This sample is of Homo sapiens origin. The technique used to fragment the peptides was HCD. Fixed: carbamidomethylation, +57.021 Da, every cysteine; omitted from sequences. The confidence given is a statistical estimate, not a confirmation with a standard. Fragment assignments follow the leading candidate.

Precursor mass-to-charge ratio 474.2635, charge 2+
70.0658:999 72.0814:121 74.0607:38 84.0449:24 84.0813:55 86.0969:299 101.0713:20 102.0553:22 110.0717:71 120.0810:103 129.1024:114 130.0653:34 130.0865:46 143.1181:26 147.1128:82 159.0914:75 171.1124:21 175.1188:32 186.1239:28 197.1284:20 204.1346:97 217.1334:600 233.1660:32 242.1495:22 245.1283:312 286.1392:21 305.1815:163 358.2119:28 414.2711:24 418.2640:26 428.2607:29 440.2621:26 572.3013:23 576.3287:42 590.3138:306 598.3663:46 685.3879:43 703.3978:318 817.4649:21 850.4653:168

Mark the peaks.
- 147.1128: y1+ +K
- 204.1346: y2+ +G
- 305.1815: y3+ +T
- 418.2640: y4+ +L
- 590.3138: y6+ +N(+0.98)G
- 703.3978: y7+ +L
- 850.4653: y8+ +F
- 245.1283: b2+ +PF
- 358.2119: b3+ +L
- 129.1024: y1-H2O+
- 130.0865: y1-NH3+
- 186.1239: y2-H2O+
- 572.3013: y6-H2O+
- 685.3879: y7-H2O+
- 217.1334: a2+
- 143.1181: internal-GL-CO
- 171.1124: internal-GL
- 286.1392: internal-LN(+0.98)G
- 70.0658: immonium P
- 74.0607: immonium T
- 84.0813: immonium K-NH3
- 86.0969: immonium L/I
- 120.0810: immonium F

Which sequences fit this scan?
PFLN(+0.98)GLTGK
Confidence in the match: secure